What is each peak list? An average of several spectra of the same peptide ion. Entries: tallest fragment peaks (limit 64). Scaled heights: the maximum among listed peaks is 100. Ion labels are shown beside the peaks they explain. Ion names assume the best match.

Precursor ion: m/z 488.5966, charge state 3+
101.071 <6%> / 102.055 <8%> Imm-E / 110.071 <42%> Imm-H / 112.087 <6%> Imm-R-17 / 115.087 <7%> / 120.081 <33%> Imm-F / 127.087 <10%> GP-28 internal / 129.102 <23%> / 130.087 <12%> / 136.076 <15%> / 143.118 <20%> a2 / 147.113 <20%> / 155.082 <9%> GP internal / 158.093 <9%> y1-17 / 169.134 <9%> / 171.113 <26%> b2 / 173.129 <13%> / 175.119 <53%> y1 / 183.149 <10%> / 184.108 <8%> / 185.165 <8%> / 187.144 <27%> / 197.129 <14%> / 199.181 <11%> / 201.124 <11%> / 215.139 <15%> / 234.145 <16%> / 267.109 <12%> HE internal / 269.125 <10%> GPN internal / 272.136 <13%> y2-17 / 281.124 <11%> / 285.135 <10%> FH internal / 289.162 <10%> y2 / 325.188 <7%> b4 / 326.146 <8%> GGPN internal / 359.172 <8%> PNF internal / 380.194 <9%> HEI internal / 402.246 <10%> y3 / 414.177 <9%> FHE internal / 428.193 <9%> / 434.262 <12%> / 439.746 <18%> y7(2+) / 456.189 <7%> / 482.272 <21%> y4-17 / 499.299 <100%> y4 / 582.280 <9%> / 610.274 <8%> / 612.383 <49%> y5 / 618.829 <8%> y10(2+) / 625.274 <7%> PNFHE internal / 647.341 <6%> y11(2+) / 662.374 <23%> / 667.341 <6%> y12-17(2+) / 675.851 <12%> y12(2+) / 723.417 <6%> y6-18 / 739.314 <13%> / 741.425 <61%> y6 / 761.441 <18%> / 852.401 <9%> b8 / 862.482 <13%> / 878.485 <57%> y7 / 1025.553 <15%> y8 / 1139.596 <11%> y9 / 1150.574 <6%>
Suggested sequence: LGGPNFHEIPINR (secure, 99%)
Elemental formula: C66H102N20O18
Calculated monoisotopic mass: 1462.7681 Da
Share of listed intensity explained: 67%
Cleavages seen: 12 of 12
Protein: Catalase HPII (katE, P21179)
Location: 423-435
Residues the ladder does not order: none

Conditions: Sample species: Escherichia coli. Fragmentation method: HCD.